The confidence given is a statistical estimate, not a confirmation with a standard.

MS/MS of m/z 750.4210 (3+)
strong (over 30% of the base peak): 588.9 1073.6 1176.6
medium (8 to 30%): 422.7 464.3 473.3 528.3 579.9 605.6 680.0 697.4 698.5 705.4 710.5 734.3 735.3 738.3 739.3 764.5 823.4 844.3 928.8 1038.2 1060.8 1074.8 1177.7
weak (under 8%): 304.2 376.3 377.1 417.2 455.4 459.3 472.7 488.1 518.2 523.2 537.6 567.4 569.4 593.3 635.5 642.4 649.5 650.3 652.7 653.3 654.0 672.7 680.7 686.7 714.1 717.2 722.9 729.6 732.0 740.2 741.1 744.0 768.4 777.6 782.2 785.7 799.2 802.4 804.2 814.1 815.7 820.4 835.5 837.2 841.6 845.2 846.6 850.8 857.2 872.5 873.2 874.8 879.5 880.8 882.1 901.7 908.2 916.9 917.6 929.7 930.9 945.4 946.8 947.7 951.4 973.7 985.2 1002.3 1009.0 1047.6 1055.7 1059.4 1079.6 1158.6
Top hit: [TMT6plex]-LLLQFTQPQQTSFALER
Confidence in the match: confident
Mods: a TMT 6/10/11-plex tag on the N-terminus; Calculated monoisotopic mass: 2248.2419 Da; Precursor error: -0.3 ppm; Explained intensity: 43%; Bonds covered: 12 of 16; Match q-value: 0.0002; Observed mass: 2248.241 Da; Stretches of unproven order: L1-L3, S12-A14
Ion assignments: 304.2 -> y2 | 417.2 -> y3 | 422.7 -> b5^2 | 473.3 -> b6^2 | 569.4 -> b3 | 579.9 -> y10-H2O^2 | 588.9 -> y10^2 | 697.4 -> b4 | 698.5 -> b4 M+1 | 764.5 -> b11^2 | 823.4 -> y7 | 951.4 -> y8 | 1038.2 -> b16^2 | 1073.6 -> b7 | 1074.8 -> b7 M+1 | 1079.6 -> y9 | 1176.6 -> y10 | 1177.7 -> y10 M+1

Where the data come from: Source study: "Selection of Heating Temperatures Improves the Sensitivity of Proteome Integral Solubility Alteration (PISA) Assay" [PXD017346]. The analysed material came from Homo sapiens. Experimental condition: material: cell line lysate. The digest was prepared with trypsin. Mass spectrometer Orbitrap Fusion, fragmentation CID. MS2 resolution: low (0.5 m/z tolerance).